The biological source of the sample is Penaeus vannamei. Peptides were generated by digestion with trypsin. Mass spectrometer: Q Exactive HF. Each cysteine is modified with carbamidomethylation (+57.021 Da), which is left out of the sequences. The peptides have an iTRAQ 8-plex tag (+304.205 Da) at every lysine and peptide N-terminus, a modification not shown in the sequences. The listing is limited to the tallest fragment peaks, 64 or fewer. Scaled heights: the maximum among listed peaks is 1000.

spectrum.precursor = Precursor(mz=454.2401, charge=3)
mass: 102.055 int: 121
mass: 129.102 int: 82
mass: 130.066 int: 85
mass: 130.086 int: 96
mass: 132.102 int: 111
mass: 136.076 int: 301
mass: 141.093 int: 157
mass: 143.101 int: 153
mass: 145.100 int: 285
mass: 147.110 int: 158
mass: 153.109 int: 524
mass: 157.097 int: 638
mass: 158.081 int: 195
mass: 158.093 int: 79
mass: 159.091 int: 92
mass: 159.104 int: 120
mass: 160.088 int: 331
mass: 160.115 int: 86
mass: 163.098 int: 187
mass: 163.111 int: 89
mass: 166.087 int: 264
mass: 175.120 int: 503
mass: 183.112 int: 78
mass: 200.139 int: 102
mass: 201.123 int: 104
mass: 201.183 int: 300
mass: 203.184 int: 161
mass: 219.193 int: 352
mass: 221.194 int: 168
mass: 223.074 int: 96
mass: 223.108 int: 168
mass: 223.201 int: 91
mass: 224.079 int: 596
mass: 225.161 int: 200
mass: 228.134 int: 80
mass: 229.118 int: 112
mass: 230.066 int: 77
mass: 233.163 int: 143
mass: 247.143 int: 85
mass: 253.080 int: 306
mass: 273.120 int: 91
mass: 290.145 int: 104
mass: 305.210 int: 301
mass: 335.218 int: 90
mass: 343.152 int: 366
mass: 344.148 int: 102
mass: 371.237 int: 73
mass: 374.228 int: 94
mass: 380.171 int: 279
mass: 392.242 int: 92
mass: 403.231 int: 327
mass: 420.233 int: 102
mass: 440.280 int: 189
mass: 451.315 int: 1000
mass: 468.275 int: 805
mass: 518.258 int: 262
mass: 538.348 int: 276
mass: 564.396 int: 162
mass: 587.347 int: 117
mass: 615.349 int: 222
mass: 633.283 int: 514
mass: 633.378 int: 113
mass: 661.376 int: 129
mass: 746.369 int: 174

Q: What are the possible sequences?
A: {"YFLDDLDR": 0.99}

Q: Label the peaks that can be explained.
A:
136.076,imm(Y)
158.093,y1-NH3
175.120,y1
273.120,y2-NH3
290.145,y2
305.210,whole tag
344.148,internal LDD
403.231,y3
440.280,a1
468.275,b1
518.258,y4
587.347,a2
615.349,b2
633.283,y5
746.369,y6

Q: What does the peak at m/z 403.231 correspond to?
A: m/z 403.231 is assigned as y3, that is, the last 3 residues (LDR), charge 1+.

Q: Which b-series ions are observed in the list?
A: b1 and b2.

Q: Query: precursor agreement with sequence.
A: Calculated m/z: 454.2399; error: +0.5 ppm.